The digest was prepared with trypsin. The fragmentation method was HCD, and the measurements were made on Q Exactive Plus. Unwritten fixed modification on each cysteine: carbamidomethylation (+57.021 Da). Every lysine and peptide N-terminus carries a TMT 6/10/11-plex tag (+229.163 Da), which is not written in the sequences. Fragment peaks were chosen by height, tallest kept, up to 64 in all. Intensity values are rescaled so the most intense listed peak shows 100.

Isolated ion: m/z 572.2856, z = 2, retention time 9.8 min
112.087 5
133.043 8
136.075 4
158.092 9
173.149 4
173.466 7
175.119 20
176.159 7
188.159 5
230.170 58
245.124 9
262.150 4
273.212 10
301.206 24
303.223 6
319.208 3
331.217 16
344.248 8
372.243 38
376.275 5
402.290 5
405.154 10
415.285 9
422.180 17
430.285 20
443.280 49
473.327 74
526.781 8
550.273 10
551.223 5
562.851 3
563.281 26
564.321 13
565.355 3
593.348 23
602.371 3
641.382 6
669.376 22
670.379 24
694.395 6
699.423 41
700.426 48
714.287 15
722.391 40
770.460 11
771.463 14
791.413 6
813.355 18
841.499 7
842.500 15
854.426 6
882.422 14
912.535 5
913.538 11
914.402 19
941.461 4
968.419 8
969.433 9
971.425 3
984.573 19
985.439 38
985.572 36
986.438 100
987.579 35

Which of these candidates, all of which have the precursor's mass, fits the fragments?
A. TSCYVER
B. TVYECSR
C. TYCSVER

B - TVYECSR. Tally of matched b and y ions: 3 for A, 11 for B and 3 for C.

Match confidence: almost certain, 99%
Fragment annotation:
imm R-NH3: 112.09
imm C(cam): 133.04
imm Y: 136.08
y1-NH3: 158.09
y1: 175.12
whole tag: 230.17
y2-NH3: 245.12
y2: 262.15
a1: 303.22
b1: 331.22
a2: 402.29
y3-NH3: 405.15
y3: 422.18
b2: 430.29
y4: 551.22
p-H2O++: 563.28
a3: 565.36
b3: 593.35
a4: 694.40
y5: 714.29
b4: 722.39
y6: 813.36
a5: 854.43
b5: 882.42
Likely co-fragmented peptide: AAAPEPK (2+), giving b2 372.24, y1 376.28, b3 443.28, y2 473.33, y3 602.37, b5 669.38, y4 699.42, y5 770.46, y6 841.50